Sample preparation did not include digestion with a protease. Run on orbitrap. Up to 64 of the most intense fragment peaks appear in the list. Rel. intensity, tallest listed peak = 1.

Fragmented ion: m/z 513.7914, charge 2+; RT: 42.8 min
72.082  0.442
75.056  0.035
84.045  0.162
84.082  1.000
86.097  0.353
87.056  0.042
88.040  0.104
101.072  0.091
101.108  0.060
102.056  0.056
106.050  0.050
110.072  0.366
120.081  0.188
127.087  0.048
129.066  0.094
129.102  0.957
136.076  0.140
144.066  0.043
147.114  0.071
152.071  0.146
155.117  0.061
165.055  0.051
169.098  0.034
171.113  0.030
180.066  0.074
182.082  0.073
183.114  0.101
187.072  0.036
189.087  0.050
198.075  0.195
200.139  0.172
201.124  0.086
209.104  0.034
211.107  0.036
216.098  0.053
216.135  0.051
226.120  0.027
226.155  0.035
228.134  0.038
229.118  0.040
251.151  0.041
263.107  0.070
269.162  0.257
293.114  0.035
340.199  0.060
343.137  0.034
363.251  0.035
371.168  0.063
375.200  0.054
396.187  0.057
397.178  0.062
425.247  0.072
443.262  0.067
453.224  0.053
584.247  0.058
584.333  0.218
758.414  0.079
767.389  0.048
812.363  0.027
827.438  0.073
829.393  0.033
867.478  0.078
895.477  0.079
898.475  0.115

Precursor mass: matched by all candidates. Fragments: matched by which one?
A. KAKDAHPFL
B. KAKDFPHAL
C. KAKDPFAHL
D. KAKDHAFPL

(C)

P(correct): 99%
Ions assigned: 84.082 immonium K-NH3 | 110.072 immonium H | 86.097 immonium L/I | 269.162 y2 | 120.081 immonium F | 200.139 b2 | 898.475 y8 | 88.040 immonium D | 183.114 b2-NH3 | 758.414 b7 | 895.477 b8 | 867.478 a8 | 827.438 y7 | 425.247 b4-H2O | 443.262 b4 | 340.199 y3 | 101.108 a1 | 453.224 internal-PFAH | 251.151 y2-H2O